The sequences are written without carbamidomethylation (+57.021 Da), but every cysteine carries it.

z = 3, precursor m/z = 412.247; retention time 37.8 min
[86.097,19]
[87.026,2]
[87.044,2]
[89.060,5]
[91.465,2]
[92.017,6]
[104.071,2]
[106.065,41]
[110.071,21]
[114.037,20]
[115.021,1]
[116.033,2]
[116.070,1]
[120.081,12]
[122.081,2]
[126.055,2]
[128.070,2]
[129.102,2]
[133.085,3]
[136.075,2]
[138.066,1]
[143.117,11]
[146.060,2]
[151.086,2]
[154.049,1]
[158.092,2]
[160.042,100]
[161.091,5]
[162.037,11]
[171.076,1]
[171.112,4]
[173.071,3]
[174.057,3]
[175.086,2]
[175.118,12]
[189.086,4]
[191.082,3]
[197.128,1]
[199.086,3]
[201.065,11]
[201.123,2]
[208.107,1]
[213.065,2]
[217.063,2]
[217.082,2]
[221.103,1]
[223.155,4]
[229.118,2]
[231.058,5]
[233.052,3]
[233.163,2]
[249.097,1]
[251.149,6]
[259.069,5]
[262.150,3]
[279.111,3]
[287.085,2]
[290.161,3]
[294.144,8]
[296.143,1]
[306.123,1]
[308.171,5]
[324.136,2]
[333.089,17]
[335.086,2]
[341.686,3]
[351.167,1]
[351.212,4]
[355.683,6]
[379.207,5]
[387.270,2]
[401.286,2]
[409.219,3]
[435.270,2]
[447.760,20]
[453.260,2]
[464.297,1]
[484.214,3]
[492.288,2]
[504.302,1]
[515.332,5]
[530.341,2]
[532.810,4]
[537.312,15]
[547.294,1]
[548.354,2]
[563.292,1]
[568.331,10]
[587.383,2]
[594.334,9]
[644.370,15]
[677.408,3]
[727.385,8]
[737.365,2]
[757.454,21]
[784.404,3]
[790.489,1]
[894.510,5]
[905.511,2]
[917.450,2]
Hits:
#1 VAGIFPRLSFK (prob. 85%)
Mods: none
Formula: C60H95N15O13
Theoretical neutral mass: 1233.7234 Da
Cleavages seen: 4 of 10
Residues whose order the peaks leave open: F5-K11
Explained peaks:
894.510 → y7
447.760 → y7^2+
504.302 → y8^2+
532.810 → y9^2+
568.331 → y10^2+
171.112 → b2
129.102 → y1-H2O
143.117 → a2
86.097 → imm. L/I
120.081 → imm. F

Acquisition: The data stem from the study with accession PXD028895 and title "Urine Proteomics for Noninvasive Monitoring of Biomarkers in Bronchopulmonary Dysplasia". Taxonomy: Homo sapiens. The digesting enzyme was trypsin. Fragment spectra were generated by HCD and measured on Q Exactive.